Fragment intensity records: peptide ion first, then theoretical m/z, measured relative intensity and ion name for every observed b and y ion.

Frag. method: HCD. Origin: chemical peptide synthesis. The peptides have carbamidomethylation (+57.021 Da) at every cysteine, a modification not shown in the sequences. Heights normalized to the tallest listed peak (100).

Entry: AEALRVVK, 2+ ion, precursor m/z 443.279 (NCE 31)
```
147.113: 30% y(1)
201.087: 41% b(2)
246.181: 8% y(2)
272.124: 8% b(3)
343.240: 12% y(6)++
407.761: 19% y(7)++
501.351: 8% y(4)
541.309: 23% b(5)
614.435: 21% y(5)
640.378: 27% b(6)
685.472: 100% y(6)
739.446: 21% b(7)
814.515: 16% y(7)
```

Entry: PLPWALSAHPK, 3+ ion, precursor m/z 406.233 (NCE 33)
```
147.113: 14% y(1)
191.116: 3% y(3)++
211.144: 40% b(2)
226.634: 1% y(4)++
244.166: 86% y(2)
270.150: 8% y(5)++
308.197: 10% b(3)
326.692: 4% y(6)++
381.224: 38% y(3)
452.262: 27% y(4)
455.251: 1% y(8)++
494.276: 13% b(4)
503.777: 7% y(9)++
539.294: 100% y(5)
565.313: 30% b(5)
652.378: 31% y(6)
678.397: 2% b(6)
723.415: 29% y(7)
909.494: 12% y(8)
```

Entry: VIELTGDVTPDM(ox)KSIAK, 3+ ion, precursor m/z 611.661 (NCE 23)
```
213.160: 19% b(2)
342.202: 7% b(3)
453.242: 2% y(8)++
455.286: 2% b(4)
503.766: 1% y(9)++
553.300: 2% y(10)++
556.334: 1% b(5)
610.813: 1% y(11)++
639.324: 11% y(12)++
689.848: 18% y(13)++
746.390: 20% y(14)++
810.911: 100% y(15)++
867.453: 8% y(16)++
905.476: 4% y(8)
1006.524: 2% y(9)
```

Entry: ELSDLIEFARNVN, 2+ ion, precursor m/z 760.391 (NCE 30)
```
133.061: 14% y(1)
243.134: 31% b(2)
445.193: 41% b(4)
502.273: 26% y(4)
558.277: 23% b(5)
573.310: 27% y(5)
671.361: 9% b(6)
720.379: 52% y(6)
849.421: 100% y(7)
962.505: 70% y(8)
1075.589: 23% y(9)
1190.616: 15% y(10)
1277.648: 36% y(11)
1288.653: 10% b(11)
```

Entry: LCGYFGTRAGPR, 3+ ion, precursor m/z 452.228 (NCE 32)
```
175.119: 4% y(1)
274.122: 4% b(2)
329.193: 3% y(3)
357.704: 6% y(7)++
400.230: 4% y(4)
431.238: 12% y(8)++
512.770: 8% y(9)++
541.281: 100% y(10)++
621.296: 87% y(11)++
```

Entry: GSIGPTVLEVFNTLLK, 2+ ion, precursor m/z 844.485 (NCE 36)
```
145.061: 7% b(2)
147.113: 37% y(1)
258.145: 11% b(3)
260.197: 35% y(2)
315.166: 17% b(4)
373.281: 28% y(3)
474.329: 36% y(4)
513.267: 4% b(6)
588.372: 43% y(5)
612.335: 2% b(7)
735.440: 66% y(6)
834.508: 55% y(7)
963.551: 71% y(8)
1076.635: 100% y(9)
1175.703: 27% y(10)
1276.751: 17% y(11)
1373.804: 12% y(12)
1430.825: 13% y(13)
```

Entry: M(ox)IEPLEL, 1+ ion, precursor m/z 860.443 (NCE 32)
```
261.127: 58% b(2)
374.229: 10% y(3)
390.169: 85% b(3)
471.281: 100% y(4)
487.222: 10% b(4)
600.324: 15% y(5)
729.349: 9% b(6)
```

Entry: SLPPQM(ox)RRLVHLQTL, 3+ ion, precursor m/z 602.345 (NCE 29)
```
132.102: 11% y(1)
201.123: 22% b(2)
233.150: 26% y(2)
361.208: 4% y(3)
412.255: 4% y(7)++
666.372: 27% b(11)++
705.904: 2% y(11)++
722.914: 34% b(12)++
754.430: 13% y(12)++
786.943: 31% b(13)++
802.956: 100% y(13)++
837.467: 4% b(14)++
```

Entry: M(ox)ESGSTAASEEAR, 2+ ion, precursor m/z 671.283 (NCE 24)
```
175.119: 6% y(1)
246.156: 14% y(2)
277.085: 94% b(2)
364.117: 36% b(3)
375.199: 10% y(3)
421.139: 12% b(4)
504.241: 12% y(4)
508.171: 15% b(5)
533.244: 4% y(11)++
591.273: 49% y(5)
609.218: 8% b(6)
680.256: 12% b(7)
733.348: 47% y(7)
751.293: 9% b(8)
834.395: 45% y(8)
838.325: 3% b(9)
921.427: 23% y(9)
967.367: 2% b(10)
978.449: 58% y(10)
1065.481: 100% y(11)
1096.410: 3% b(11)
1167.447: 1% b(12)
1194.523: 8% y(12)
```

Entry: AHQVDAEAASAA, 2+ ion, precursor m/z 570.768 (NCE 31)
```
161.092: 50% y(2)
209.103: 16% b(2)
248.124: 24% y(3)
311.651: 2% b(6)++
319.161: 6% y(4)
337.162: 20% b(3)
376.172: 35% b(7)++
390.198: 2% y(5)
411.691: 98% b(8)++
436.230: 14% b(4)
447.209: 35% b(9)++
490.725: 16% b(10)++
551.257: 12% b(5)
622.294: 26% b(6)
751.337: 100% b(7)
804.373: 8% y(9)
822.374: 82% b(8)
893.411: 49% b(9)
980.443: 17% b(10)
```

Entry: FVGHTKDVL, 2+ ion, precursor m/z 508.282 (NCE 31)
```
132.102: 63% y(1)
231.170: 16% y(2)
247.144: 27% b(2)
356.703: 15% y(6)++
385.214: 59% y(7)++
393.201: 20% b(7)++
434.748: 21% y(8)++
442.735: 25% b(8)++
474.292: 22% y(4)
575.340: 28% y(5)
769.420: 100% y(7)
785.394: 59% b(7)
884.462: 27% b(8)
```

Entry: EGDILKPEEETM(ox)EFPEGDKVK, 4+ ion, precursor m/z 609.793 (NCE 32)
```
147.113: 5% y(1)
187.071: 1% b(2)
246.181: 3% y(2)
302.098: 5% b(3)
374.276: 5% y(3)
386.714: 38% y(7)++
415.182: 2% b(4)
432.876: 2% y(11)+++
460.248: 8% y(8)++
489.303: 1% y(4)
524.769: 3% y(9)++
546.325: 14% y(5)
594.270: 4% y(15)+++
598.287: 6% y(10)++
636.968: 2% y(16)+++
648.811: 6% y(11)++
656.361: 1% b(6)
675.367: 12% y(6)
713.332: 2% y(12)++
772.420: 100% y(7)
777.853: 2% y(13)++
890.901: 17% y(15)++
919.488: 11% y(8)
974.430: 1% b(17)++
1011.499: 1% b(9)
1048.531: 5% y(9)
1140.542: 2% b(10)
1195.566: 1% y(10)
```